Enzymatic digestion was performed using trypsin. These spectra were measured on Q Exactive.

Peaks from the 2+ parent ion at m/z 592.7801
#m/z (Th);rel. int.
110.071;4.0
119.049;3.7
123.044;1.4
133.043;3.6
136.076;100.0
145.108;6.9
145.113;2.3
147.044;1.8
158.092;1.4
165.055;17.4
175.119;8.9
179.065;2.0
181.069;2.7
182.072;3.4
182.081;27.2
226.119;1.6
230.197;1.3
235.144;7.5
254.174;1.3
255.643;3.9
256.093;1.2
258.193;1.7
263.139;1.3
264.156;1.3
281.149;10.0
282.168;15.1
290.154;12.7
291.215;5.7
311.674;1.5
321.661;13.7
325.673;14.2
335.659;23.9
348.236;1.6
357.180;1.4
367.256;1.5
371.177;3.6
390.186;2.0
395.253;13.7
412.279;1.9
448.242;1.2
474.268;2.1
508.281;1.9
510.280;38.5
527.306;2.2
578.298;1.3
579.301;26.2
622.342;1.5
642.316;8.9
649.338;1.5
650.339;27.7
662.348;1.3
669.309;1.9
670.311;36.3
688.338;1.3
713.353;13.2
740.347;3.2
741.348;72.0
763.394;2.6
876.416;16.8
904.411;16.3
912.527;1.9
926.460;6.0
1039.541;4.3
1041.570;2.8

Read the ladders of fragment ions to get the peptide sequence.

Precursor record: m/z 592.7801 | charge 2+ | neutral mass 1183.546 Da.

b ions, from the N-terminus, starting at a proton (1.007):
b1 282.168: +281.161 = H with the terminal +144.10
b2 395.253: +113.085 = L/I
b3 510.280: +115.027 = D
b4 670.311: +160.031 = C(+57.02)
b5 741.348: +71.037 = A
b6 904.411: +163.063 = Y
From the final b ion to the full peptide (MH+, water subtracted): 262.13 = a mass that would fit V + Y

Result: (itraq4)-HLDC(cam)AY{262.13}, incomplete where a mass is shown. Any L could be I.

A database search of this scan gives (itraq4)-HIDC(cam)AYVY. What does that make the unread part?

Gap 262.13 -> VY (262.132)
Its calculated mass is 1183.545 Da, and the precursor gives 1183.546.

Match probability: 99%
Matched peaks: y1 182.081, y2 281.149, b1 282.168, b2 395.253, b3 510.280, b4 670.311, b4^2+ 335.659, b5 741.348, b5^2+ 371.177, b6 904.411, y2-18 263.139, a1 254.174, a2 367.256, a4 642.316, a5 713.353, a6 876.416, H immonium 110.071, C(cam) immonium 133.043, Y immonium 136.076, tag ion 145.108